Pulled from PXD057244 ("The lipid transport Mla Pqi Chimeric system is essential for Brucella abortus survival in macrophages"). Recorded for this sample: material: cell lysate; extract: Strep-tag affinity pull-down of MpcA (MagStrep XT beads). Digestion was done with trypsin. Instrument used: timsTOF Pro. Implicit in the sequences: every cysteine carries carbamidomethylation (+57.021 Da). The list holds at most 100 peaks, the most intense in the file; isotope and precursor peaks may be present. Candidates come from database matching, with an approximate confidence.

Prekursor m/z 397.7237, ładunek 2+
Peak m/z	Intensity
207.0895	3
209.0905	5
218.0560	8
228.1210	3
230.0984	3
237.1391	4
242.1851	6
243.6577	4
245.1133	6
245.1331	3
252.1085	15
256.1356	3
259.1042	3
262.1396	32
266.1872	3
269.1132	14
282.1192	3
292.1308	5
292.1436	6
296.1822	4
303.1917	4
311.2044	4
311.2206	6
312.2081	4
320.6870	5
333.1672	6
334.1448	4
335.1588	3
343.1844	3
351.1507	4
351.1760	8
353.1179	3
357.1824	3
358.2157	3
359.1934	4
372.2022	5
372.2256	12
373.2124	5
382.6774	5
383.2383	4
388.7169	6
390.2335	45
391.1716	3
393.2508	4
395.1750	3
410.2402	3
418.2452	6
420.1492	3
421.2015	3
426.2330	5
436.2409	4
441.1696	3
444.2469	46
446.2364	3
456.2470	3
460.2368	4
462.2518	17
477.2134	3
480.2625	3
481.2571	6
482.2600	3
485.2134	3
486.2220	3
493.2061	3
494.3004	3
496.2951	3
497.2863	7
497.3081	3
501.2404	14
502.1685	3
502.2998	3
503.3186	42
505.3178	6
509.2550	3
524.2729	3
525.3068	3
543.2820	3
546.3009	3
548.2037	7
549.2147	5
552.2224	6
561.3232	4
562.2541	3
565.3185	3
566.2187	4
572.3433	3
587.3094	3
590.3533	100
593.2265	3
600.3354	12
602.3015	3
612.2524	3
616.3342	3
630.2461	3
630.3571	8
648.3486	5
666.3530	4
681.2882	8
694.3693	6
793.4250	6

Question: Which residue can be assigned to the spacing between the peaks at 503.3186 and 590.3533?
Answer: The match is serine (S): gap 87.0347, residue mass 87.0320.

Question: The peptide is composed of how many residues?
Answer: The peptide is 7 residues long.

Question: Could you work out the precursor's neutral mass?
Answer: (m/z − 1.00728) × 2 = 793.433 Da.

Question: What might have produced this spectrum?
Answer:
1. GFSLKDK (90%)

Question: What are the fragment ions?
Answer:
mz,ion
262.1396,y2 +DK
390.2335,y3 +K
503.3186,y4 +L
590.3533,y5 +S
292.1308,b3 +GFS
245.1133,y2-NH3
372.2256,y3-H2O
373.2124,y3-NH3
572.3433,y5-H2O
388.7169,parent-H2O^2
444.2469,internal SLKD